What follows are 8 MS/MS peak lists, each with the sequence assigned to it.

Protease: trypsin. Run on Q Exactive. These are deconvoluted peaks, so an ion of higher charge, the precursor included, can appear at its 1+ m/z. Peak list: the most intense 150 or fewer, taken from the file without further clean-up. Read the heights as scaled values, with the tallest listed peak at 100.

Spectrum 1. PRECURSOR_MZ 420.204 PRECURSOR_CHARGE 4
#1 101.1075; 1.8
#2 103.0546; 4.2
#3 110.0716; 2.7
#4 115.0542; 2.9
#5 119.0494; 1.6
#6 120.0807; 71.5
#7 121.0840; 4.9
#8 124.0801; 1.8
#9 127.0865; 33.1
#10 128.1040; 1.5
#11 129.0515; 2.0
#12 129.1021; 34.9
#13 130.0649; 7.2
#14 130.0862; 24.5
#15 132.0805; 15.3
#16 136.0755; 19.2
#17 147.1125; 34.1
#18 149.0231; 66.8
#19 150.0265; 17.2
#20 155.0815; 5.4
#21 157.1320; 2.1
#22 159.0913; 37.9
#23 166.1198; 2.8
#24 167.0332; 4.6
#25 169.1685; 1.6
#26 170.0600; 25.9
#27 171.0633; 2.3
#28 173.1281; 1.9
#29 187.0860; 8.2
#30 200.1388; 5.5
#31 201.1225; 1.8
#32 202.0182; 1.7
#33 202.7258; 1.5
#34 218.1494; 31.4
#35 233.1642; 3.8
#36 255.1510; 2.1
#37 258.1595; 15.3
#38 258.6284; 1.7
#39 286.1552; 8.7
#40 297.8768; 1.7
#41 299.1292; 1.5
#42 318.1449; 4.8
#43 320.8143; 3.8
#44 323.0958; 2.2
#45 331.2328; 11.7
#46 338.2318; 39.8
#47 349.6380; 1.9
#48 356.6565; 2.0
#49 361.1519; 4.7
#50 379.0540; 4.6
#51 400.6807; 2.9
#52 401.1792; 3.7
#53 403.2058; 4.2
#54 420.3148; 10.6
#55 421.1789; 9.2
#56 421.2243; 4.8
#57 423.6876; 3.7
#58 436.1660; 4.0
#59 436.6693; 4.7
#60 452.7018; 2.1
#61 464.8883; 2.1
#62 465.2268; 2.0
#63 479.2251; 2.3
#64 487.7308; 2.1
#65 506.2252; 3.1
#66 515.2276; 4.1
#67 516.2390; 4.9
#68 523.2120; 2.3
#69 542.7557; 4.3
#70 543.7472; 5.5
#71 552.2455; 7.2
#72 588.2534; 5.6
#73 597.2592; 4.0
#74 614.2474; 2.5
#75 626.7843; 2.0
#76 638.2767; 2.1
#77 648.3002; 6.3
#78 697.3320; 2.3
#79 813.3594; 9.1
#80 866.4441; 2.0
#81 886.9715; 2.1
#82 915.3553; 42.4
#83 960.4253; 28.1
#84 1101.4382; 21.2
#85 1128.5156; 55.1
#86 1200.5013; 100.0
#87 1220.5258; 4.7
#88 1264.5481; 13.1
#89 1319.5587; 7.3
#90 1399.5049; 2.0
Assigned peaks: 101.1075 = imm(K) | 129.1021 = y(1)-H2O | 130.0862 = y(1)-NH3 | 147.1125 = y(1) | 166.1198 = y(3)²⁺ | 200.1388 = y(2)-H2O | 201.1225 = y(2)-NH3 | 218.1494 = y(2) | 331.2328 = y(3) | 403.2058 = y(7)²⁺ | 552.2455 = b(9)²⁺ | 1200.5013 = b(10)-H2O
Putative peptide: EC[+57.0215]DRIQAMVDELAK [0.90]
Mods: carbamidomethylation on C2
Formula: C68H116N20O25S2
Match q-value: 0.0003
Residues whose order the peaks leave open: E1-A7, M8-V9, D10-E11

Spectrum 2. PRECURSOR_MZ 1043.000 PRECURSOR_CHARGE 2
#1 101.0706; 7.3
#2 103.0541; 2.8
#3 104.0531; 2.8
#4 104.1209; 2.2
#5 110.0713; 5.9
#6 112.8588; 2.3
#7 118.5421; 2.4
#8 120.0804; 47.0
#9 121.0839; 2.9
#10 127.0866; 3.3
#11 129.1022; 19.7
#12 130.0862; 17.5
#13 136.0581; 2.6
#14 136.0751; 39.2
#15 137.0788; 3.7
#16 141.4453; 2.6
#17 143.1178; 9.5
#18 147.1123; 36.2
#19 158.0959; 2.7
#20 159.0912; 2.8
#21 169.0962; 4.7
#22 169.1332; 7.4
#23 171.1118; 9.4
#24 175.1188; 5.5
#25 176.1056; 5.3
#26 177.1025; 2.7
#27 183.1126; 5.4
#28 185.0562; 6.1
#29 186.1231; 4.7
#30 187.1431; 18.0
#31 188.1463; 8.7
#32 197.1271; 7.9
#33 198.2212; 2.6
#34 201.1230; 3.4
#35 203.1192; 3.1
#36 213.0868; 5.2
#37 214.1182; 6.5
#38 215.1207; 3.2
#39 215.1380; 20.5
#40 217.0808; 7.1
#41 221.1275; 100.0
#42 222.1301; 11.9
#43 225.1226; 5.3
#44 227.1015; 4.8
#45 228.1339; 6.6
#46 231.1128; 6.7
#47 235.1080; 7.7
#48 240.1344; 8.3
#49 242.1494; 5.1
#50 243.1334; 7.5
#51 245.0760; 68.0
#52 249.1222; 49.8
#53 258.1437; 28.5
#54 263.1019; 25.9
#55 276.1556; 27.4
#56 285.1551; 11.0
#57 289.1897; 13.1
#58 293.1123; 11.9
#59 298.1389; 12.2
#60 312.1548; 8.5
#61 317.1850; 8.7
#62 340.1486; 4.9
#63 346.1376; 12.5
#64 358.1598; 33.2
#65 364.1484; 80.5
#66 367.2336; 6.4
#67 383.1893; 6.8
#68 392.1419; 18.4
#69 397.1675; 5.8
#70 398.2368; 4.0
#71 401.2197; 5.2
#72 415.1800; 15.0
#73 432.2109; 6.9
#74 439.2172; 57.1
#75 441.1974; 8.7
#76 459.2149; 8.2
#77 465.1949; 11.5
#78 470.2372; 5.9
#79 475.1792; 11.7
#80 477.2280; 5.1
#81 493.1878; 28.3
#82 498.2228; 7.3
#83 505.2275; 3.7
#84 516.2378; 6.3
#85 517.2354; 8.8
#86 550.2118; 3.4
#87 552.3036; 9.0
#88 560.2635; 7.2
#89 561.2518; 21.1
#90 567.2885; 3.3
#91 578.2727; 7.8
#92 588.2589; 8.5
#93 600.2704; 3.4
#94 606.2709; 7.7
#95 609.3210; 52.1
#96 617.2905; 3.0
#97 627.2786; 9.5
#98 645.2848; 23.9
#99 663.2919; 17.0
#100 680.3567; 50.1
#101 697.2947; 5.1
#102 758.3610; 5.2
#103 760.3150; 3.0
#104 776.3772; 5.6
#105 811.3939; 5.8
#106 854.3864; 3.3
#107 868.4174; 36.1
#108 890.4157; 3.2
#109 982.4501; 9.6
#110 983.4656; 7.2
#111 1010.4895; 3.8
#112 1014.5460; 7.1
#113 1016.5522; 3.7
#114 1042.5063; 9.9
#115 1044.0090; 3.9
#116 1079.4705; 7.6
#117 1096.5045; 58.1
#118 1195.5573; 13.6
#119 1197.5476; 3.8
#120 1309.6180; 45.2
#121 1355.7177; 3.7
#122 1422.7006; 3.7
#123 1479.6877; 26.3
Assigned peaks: 104.0531 = imm(M) | 120.0804 = imm(F) | 121.0839 = imm(F)+i | 129.1022 = y(1)-H2O | 130.0862 = y(1)-NH3 | 136.0751 = imm(Y) | 137.0788 = imm(Y)+i | 143.1178 = int(LG-CO) | 147.1123 = y(1) | 171.1118 = int(LG) | 186.1231 = int(NV-CO) | 214.1182 = int(NV) | 215.1380 = int(EL-CO) | 217.0808 = int(DE-CO) | 221.1275 = a(2) | 222.1301 = a(2)+i | 225.1226 = int(EL-H2O) | 228.1339 = int(IN) | 231.1128 = b(2)-H2O | 235.1080 = int(FD-CO) | 242.1494 = int(AGL) | 243.1334 = int(EL) | 245.0760 = int(DE) | 249.1222 = b(2) | 258.1437 = y(2)-H2O | 263.1019 = int(FD) | 276.1556 = y(2) | 285.1551 = int(GIN) | 293.1123 = int(YE) | 340.1486 = int(DEL-H2O) | 346.1376 = b(3)-H2O | 358.1598 = int(DEL) | 364.1484 = b(3) | 392.1419 = int(FDE) | 398.2368 = int(LGIN) | 415.1800 = int(DELG) | 439.2172 = y(3) | 465.1949 = a(4) | 475.1792 = b(4)-H2O | 493.1878 = b(4) | 505.2275 = int(FDEL) | 552.3036 = y(4) | 588.2589 = b(5)-H2O | 606.2709 = b(5) | 609.3210 = y(5) | 645.2848 = b(6)-H2O | 663.2919 = b(6) | 680.3567 = y(6) | 758.3610 = b(7)-H2O | 776.3772 = b(7) | 811.3939 = y(7) | 868.4174 = y(8) | 890.4157 = b(8) | 982.4501 = y(9) | 983.4656 = y(18)-H2O²⁺ | 1079.4705 = y(10)-NH3 | 1096.5045 = y(10) | 1195.5573 = y(11) | 1309.6180 = y(12) | 1422.7006 = y(13)
Putative peptide: TFDELGINVNNGMAGLYEK [0.99]
Mods: none
Formula: C91H141N23O31S
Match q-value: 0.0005
Residues whose order the peaks leave open: T1-F2

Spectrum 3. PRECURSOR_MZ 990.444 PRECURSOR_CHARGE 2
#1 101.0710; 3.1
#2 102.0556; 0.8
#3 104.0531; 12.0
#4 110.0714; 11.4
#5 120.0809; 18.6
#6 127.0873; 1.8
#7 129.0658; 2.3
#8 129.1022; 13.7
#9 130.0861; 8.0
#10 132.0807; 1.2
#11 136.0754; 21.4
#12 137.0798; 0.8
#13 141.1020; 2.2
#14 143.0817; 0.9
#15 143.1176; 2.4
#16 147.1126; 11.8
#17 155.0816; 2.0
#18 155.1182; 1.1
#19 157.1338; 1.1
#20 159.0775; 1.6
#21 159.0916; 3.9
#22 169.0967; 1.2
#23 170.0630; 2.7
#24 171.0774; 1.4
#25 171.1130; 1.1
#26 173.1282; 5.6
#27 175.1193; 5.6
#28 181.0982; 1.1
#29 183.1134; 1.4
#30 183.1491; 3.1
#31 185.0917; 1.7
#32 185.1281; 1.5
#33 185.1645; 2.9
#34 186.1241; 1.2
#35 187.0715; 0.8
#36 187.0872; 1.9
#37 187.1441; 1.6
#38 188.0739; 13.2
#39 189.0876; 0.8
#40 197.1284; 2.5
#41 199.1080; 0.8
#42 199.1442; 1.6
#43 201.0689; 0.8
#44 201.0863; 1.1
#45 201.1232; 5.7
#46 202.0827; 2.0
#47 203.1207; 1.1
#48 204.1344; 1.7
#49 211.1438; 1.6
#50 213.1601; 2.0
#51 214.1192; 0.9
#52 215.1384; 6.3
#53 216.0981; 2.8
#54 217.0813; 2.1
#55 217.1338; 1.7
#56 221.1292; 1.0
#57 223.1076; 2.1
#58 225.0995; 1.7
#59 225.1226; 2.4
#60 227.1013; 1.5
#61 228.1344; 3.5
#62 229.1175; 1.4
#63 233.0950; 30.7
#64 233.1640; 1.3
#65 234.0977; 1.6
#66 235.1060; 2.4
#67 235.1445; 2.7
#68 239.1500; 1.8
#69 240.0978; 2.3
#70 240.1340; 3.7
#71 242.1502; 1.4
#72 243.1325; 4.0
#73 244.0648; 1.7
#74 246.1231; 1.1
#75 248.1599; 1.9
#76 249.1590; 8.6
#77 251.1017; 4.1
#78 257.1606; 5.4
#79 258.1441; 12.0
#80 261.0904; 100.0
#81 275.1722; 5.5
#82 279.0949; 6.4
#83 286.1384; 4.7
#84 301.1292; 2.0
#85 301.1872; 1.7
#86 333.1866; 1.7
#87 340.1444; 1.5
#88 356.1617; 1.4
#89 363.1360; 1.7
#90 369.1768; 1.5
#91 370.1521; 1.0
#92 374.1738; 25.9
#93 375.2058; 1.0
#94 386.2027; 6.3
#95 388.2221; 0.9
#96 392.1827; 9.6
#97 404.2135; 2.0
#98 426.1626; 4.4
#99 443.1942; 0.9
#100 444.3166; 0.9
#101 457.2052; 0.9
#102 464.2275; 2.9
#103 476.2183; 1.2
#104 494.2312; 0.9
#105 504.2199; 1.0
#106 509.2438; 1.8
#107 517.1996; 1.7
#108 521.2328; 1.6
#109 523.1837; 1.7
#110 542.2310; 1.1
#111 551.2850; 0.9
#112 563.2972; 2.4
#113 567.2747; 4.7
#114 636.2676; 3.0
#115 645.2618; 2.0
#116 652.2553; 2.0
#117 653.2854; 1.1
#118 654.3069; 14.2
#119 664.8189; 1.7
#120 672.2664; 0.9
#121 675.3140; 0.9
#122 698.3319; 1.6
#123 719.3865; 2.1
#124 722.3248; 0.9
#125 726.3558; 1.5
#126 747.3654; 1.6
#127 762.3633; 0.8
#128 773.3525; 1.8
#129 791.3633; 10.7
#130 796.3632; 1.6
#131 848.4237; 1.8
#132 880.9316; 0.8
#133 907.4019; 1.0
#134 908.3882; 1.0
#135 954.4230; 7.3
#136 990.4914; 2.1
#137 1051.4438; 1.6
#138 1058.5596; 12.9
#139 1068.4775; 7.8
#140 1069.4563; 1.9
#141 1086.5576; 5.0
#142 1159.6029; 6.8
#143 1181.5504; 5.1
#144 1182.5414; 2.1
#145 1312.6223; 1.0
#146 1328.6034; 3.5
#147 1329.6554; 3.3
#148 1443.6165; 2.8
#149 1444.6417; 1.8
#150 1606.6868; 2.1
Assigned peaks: 101.0710 = imm(Q) | 102.0556 = imm(E) | 104.0531 = imm(M) | 110.0714 = imm(H) | 120.0809 = imm(F) | 129.1022 = y(1)-H2O | 130.0861 = y(1)-NH3 | 136.0754 = imm(Y) | 137.0798 = imm(Y)+i | 147.1126 = y(1) | 215.1384 = int(EL-CO) | 223.1076 = int(SY-CO) | 225.0995 = int(HS) | 225.1226 = int(EL-H2O) | 228.1344 = int(LN) | 233.0950 = a(2) | 234.0977 = a(2)+i | 243.1325 = int(EL) | 251.1017 = int(SY) | 257.1606 = y(2)-H2O | 258.1441 = y(2)-NH3 | 261.0904 = b(2) | 275.1722 = y(2) | 279.0949 = int(YD) | 301.1292 = int(YH) | 356.1617 = b(3)-H2O | 374.1738 = b(3) | 386.2027 = y(3)-H2O | 392.1827 = int(LYD) | 404.2135 = y(3) | 426.1626 = int(YDF) | 517.1996 = int(HSYE) | 567.2747 = y(4) | 652.2553 = b(5) | 654.3069 = y(5) | 664.8189 = y(10)²⁺ | 722.3248 = y(11)²⁺ | 773.3525 = y(6)-H2O | 791.3633 = y(6) | 908.3882 = b(14)-H2O²⁺ | 954.4230 = y(7) | 1051.4438 = y(8)-NH3 | 1068.4775 = y(8) | 1181.5504 = y(9) | 1328.6034 = y(10) | 1606.6868 = y(12)
Putative peptide: MELYDFLNYHSYEQK [0.99]
Mods: none
Formula: C91H126N20O28S
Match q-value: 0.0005
Residues whose order the peaks leave open: M1-E2

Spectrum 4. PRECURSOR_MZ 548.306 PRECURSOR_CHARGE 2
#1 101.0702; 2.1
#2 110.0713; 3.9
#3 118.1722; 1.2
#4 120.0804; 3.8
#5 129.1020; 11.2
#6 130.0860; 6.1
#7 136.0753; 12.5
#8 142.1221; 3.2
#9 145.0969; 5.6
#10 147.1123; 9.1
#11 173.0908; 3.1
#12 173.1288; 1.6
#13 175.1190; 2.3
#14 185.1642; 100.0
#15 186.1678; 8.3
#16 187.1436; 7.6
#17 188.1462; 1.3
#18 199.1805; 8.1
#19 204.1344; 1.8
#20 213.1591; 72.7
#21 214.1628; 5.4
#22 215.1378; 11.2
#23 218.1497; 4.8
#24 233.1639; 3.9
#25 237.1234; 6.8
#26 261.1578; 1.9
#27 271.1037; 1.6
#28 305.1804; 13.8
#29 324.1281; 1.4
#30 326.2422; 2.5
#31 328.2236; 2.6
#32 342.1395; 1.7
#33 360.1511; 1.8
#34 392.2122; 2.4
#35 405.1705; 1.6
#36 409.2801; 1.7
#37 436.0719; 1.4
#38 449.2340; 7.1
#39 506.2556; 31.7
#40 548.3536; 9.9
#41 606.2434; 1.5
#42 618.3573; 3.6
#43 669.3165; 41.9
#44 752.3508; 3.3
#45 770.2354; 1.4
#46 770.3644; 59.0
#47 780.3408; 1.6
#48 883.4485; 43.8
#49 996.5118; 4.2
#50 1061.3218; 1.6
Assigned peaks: 129.1020 = y(1)-H2O | 130.0860 = y(1)-NH3 | 136.0753 = imm(Y) | 147.1123 = y(1) | 185.1642 = a(2) | 186.1678 = a(2)+i | 187.1436 = int(IT-CO) | 188.1462 = int(IT-CO)+i | 213.1591 = b(2) | 214.1628 = b(2)+i | 215.1378 = int(IT) | 218.1497 = y(2) | 305.1804 = y(3) | 326.2422 = b(3) | 328.2236 = int(LIT) | 392.2122 = y(4) | 409.2801 = b(4)-H2O | 449.2340 = y(5) | 506.2556 = y(6) | 669.3165 = y(7) | 752.3508 = y(8)-H2O | 770.3644 = y(8) | 883.4485 = y(9)
Putative peptide: VLITYGGSSAK [0.99]
Mods: none
Formula: C49H82N12O16
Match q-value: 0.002
Residues whose order the peaks leave open: V1-L2

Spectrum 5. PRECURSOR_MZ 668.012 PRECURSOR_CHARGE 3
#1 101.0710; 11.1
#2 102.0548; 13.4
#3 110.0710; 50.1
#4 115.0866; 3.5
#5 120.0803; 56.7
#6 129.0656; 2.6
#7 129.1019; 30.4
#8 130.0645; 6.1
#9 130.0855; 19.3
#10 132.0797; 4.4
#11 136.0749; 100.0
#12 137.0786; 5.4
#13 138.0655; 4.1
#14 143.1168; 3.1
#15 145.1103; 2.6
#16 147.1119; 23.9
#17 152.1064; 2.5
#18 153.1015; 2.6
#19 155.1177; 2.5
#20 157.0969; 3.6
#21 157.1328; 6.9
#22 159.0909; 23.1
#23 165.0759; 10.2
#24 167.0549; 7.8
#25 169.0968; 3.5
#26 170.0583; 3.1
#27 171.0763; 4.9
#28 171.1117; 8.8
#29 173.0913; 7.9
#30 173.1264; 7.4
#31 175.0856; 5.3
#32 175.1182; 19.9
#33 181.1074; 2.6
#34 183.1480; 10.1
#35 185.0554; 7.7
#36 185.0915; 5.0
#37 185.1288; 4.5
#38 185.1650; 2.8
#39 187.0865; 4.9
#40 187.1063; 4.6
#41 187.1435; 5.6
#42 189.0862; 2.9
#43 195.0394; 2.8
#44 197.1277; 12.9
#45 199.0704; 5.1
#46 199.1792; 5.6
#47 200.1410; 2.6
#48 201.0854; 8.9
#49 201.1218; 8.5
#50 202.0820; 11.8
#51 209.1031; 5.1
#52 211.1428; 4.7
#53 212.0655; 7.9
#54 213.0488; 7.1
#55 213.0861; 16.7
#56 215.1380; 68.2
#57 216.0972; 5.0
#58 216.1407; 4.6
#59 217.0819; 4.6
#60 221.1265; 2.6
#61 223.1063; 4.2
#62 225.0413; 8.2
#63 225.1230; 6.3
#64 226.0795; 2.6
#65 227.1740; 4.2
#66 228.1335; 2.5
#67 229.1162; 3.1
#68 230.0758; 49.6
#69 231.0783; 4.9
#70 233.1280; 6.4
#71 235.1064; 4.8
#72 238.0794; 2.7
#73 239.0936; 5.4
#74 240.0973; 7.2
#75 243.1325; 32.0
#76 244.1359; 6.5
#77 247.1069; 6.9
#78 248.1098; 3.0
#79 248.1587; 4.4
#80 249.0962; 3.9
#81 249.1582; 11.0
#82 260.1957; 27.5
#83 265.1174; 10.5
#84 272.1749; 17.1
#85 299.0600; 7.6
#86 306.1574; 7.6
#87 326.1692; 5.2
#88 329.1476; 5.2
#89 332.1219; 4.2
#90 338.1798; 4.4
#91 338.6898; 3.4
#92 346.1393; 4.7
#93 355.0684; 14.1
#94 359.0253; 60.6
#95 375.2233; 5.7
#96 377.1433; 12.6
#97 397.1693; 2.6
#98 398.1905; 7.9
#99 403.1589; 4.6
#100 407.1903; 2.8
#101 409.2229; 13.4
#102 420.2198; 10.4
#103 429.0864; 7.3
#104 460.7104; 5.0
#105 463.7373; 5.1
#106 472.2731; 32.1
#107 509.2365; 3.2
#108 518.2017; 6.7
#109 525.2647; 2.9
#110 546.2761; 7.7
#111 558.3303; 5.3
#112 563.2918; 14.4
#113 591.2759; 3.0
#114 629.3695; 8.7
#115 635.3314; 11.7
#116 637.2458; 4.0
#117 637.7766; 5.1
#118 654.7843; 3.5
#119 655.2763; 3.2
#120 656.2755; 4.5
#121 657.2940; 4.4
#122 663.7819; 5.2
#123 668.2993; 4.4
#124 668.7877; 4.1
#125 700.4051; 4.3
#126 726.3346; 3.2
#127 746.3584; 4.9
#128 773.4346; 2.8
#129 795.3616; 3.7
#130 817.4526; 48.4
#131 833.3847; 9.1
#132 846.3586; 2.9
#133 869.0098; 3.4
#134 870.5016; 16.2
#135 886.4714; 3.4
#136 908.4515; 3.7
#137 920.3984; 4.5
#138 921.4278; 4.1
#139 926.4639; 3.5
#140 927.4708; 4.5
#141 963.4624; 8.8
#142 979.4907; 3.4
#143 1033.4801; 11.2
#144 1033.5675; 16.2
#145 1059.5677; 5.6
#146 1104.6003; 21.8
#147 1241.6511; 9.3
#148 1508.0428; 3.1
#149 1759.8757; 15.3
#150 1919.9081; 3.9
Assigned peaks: 101.0710 = imm(Q) | 102.0548 = imm(E) | 110.0710 = imm(H) | 136.0749 = imm(Y) | 137.0786 = imm(Y)+i | 175.1182 = y(1) | 202.0820 = int(SGG) | 215.1380 = a(2) | 216.1407 = a(2)+i | 225.1230 = b(2)-H2O | 243.1325 = b(2) | 244.1359 = b(2)+i | 558.3303 = y(5) | 629.3695 = y(6) | 700.4051 = y(7) | 870.5016 = y(9) | 1033.5675 = y(10) | 1104.6003 = y(11) | 1241.6511 = y(12) | 1759.8757 = y(18)
Putative peptide: LESSGGMVHAYGLAAAQLAR [0.90]
Mods: none
Formula: C86H140N26O27S
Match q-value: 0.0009
Residues whose order the peaks leave open: L1-E2, S3-V8, G12-L13, A16-A19

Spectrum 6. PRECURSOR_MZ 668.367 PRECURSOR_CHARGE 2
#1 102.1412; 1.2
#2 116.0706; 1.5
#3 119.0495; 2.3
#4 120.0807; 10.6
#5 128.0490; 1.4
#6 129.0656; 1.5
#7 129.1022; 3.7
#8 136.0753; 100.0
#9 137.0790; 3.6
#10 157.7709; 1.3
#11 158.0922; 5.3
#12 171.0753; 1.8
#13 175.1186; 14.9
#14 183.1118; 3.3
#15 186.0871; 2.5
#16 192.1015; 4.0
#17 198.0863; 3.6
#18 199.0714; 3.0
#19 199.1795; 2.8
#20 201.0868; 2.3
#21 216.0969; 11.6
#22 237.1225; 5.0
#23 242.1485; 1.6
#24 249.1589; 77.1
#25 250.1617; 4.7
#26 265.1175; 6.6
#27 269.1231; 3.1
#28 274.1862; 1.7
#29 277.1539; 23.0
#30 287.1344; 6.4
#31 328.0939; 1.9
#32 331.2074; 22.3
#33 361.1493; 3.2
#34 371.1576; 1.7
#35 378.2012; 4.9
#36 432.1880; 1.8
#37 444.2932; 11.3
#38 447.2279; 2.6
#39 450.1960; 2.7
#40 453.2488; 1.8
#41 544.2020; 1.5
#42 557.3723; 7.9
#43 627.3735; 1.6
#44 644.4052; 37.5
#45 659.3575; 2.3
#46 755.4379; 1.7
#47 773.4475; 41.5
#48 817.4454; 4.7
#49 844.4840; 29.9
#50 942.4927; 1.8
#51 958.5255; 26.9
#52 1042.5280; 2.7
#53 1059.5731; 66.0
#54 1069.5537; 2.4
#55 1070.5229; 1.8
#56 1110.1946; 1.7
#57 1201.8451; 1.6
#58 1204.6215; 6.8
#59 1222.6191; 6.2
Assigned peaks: 136.0753 = imm(Y) | 137.0790 = imm(Y)+i | 158.0922 = y(1)-NH3 | 175.1186 = y(1) | 186.0871 = int(NA) | 198.0863 = int(TN-H2O) | 201.0868 = int(AE) | 216.0969 = int(TN) | 237.1225 = int(YT-CO) | 249.1589 = a(2) | 250.1617 = a(2)+i | 265.1175 = int(YT) | 269.1231 = int(TNA-H2O) | 274.1862 = y(2) | 277.1539 = b(2) | 287.1344 = int(TNA) | 331.2074 = y(3) | 378.2012 = b(3) | 444.2932 = y(4) | 450.1960 = int(YTNA) | 557.3723 = y(5) | 627.3735 = y(6)-NH3 | 644.4052 = y(6) | 659.3575 = precursor-H2O²⁺ | 755.4379 = y(7)-H2O | 773.4475 = y(7) | 844.4840 = y(8) | 958.5255 = y(9) | 1059.5731 = y(10) | 1204.6215 = y(11)-H2O
Putative peptide: IYTNAESLLGVR [0.99]
Mods: none
Formula: C59H98N16O19
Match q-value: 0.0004
Residues whose order the peaks leave open: I1-Y2

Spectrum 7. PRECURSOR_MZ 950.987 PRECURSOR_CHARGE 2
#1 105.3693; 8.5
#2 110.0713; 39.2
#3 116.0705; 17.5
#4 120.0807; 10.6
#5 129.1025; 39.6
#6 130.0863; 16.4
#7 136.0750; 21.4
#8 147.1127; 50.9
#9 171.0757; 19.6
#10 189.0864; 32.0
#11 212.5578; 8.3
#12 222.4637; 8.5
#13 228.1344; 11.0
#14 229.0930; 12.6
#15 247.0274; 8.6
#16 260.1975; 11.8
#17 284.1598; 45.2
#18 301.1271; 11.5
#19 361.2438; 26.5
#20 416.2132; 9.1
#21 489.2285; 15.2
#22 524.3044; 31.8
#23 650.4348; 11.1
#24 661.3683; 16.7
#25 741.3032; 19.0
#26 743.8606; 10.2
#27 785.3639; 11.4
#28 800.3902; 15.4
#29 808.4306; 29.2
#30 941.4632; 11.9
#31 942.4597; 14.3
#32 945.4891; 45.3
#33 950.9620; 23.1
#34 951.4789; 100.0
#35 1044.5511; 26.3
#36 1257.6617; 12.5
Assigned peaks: 110.0713 = imm(H) | 120.0807 = imm(F) | 129.1025 = y(1)-H2O | 130.0863 = y(1)-NH3 | 136.0750 = imm(Y) | 147.1127 = y(1) | 171.0757 = b(2)-H2O | 189.0864 = b(2) | 228.1344 = int(IN) | 229.0930 = int(NN) | 260.1975 = y(2) | 284.1598 = b(3)-H2O | 301.1271 = int(HY) | 361.2438 = y(3) | 416.2132 = b(4) | 524.3044 = y(4) | 661.3683 = y(5) | 741.3032 = b(7)-NH3 | 800.3902 = y(13)²⁺ | 808.4306 = y(6) | 942.4597 = precursor-NH3²⁺ | 945.4891 = y(7) | 1044.5511 = y(8) | 1257.6617 = y(10)
Putative peptide: STINNNNVVHFHYTLK [0.99]
Mods: none
Formula: C85H129N25O25
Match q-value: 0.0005
Residues whose order the peaks leave open: S1-T2, N7-V8

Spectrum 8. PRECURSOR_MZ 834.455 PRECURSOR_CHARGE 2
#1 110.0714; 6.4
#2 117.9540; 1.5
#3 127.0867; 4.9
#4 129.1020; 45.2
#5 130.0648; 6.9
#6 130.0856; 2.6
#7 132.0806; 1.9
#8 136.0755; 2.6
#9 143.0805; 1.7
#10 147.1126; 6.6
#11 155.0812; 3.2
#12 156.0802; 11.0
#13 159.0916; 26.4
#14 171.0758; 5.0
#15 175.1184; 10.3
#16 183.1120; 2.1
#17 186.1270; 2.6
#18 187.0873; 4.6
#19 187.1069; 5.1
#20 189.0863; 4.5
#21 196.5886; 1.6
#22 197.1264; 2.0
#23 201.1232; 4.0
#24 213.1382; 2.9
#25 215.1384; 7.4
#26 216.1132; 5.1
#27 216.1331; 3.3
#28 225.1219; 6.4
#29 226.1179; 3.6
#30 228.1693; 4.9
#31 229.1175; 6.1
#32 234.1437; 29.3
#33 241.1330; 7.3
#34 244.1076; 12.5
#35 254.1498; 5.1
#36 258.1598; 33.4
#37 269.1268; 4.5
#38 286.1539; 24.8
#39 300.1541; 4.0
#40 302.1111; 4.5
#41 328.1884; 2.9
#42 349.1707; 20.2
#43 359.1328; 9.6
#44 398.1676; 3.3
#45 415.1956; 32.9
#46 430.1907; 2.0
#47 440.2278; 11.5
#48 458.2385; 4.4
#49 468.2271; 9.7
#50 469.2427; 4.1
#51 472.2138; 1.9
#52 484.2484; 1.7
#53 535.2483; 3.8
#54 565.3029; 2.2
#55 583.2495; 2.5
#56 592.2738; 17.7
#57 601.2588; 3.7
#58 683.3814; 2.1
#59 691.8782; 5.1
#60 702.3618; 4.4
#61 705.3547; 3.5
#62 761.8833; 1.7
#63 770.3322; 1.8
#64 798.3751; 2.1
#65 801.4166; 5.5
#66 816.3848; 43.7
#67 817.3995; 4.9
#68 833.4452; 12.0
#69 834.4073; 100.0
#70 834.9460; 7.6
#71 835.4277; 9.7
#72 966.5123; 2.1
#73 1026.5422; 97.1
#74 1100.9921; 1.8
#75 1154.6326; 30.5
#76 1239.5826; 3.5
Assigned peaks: 110.0714 = imm(H) | 136.0755 = imm(Y) | 159.0916 = imm(W) | 175.1184 = y(1) | 201.1232 = int(VE-CO) | 226.1179 = int(PQ) | 228.1693 = int(VK) | 229.1175 = int(VE) | 258.1598 = a(2) | 286.1539 = b(2) | 415.1956 = b(3) | 565.3029 = y(4) | 691.8782 = y(11)²⁺ | 702.3618 = y(5) | 1026.5422 = y(8) | 1154.6326 = y(9)
Putative peptide: WVEVKPQVHQVYR [0.99]
Mods: none
Formula: C78H118N22O19
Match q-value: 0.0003
Residues whose order the peaks leave open: W1-V2, P6-V8, Q10-Y12